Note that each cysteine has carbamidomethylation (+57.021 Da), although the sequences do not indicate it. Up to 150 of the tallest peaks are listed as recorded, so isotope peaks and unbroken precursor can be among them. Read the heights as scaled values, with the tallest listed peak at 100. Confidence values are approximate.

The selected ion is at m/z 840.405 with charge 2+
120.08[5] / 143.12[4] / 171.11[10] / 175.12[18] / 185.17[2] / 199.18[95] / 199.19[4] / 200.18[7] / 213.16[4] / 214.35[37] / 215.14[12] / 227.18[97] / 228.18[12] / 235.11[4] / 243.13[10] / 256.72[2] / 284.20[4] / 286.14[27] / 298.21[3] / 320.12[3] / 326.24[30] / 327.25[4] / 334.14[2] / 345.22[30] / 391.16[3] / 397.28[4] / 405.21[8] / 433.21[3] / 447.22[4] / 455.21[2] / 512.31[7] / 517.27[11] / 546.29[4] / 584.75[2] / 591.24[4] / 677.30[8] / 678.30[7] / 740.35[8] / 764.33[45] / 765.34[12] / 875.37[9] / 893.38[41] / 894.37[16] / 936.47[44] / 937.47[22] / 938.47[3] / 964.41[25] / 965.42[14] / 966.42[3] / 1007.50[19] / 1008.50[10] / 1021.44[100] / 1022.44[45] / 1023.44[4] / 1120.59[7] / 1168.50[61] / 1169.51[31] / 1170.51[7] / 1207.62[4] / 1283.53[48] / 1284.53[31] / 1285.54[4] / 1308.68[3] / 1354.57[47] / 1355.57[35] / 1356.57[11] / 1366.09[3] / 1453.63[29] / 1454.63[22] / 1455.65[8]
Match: LIVADFGAESCGDAVR
How sure: very high
Elemental formula: C71H114N20O25S; Calculated monoisotopic mass: 1678.7985 Da; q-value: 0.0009
Peak assignments:
120.08	imm. F
143.12	internal-VA-CO
171.11	internal-VA
175.12	y1
185.17	internal-IV-CO
199.18	a2
200.18	a2 isotope
213.16	internal-IV
227.18	b2
228.18	b2 isotope
284.20	internal-IVA
286.14	internal-VAD
320.12	internal-DFG
326.24	b3
327.25	b3 isotope
334.14	internal-ADF
345.22	y3
391.16	internal-ADFG
397.28	b4
433.21	internal-VADF
512.31	b5
517.27	y5
584.75	y11++
677.30	y6
678.30	y6 isotope
764.33	y7
765.34	y7 isotope
875.37	y8-H2O
893.38	y8
894.37	y8 isotope
964.41	y9
965.42	y9 isotope
966.42	y9 2nd isotope
1021.44	y10
1022.44	y10 isotope
1023.44	y10 2nd isotope
1168.50	y11
1169.51	y11 isotope
1170.51	y11 2nd isotope
1283.53	y12
1284.53	y12 isotope
1285.54	y12 2nd isotope
1354.57	y13
1355.57	y13 isotope
1356.57	y13 2nd isotope
1453.63	y14
1454.63	y14 isotope

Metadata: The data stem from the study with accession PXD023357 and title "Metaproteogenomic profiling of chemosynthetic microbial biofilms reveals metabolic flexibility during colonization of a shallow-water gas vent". The sample was digested using trypsin.